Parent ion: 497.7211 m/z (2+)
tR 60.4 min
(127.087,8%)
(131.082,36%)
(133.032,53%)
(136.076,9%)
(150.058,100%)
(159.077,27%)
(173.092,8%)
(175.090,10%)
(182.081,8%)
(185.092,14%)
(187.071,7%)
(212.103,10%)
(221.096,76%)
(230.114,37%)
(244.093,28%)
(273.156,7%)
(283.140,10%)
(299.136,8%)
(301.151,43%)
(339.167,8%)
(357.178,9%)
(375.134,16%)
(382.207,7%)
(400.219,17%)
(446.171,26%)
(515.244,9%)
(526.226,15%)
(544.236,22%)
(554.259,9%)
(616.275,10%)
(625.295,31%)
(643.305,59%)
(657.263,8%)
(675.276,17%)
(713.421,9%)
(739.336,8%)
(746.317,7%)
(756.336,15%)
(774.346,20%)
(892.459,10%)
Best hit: SAAAVDAGMAM - almost certain, 99%
Formula: C39H67N11O15S2
Calculated mass: 993.4260 Da
Mass error: +1.7 ppm
Explained intensity: 68%
Bond coverage: 8 of 10
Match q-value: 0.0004
Protein match: Polypyrimidine tract-binding protein 1 (PTBP1, P26599)
Position in protein: 167-177
Organism: Homo sapiens
Order not fixed by the main ion series: S1-A2, A7-G8
Ion assignments:
(127.087,8%) n/a
(131.082,36%) a2
(133.032,53%) n/a
(136.076,9%) n/a
(150.058,100%) y1
(159.077,27%) b2
(173.092,8%) n/a
(175.090,10%) n/a
(182.081,8%) n/a
(185.092,14%) n/a
(187.071,7%) int(DA)
(212.103,10%) b3-18
(221.096,76%) y2
(230.114,37%) b3
(244.093,28%) int(DAG)
(273.156,7%) a4
(283.140,10%) b4-18
(299.136,8%) n/a
(301.151,43%) b4
(339.167,8%) n/a
(357.178,9%) int(AAVD)
(375.134,16%) int(DAGM)
(382.207,7%) b5-18
(400.219,17%) b5
(446.171,26%) n/a
(515.244,9%) b6
(526.226,15%) n/a
(544.236,22%) n/a
(554.259,9%) n/a
(616.275,10%) n/a
(625.295,31%) b8-18
(643.305,59%) b8
(657.263,8%) n/a
(675.276,17%) n/a
(713.421,9%) n/a
(739.336,8%) n/a
(746.317,7%) n/a
(756.336,15%) b9-18
(774.346,20%) b9
(892.459,10%) n/a

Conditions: The sample was sourced from Homo sapiens. Sample conditions: material: primary tumor tissue (rectum); clinical group: rectum adenocarcinoma; extract: HLA class I peptides (W6/32 immunoprecipitation). No protease was used to prepare these peptides. The experiment used Orbitrap Ascend as its mass spectrometer.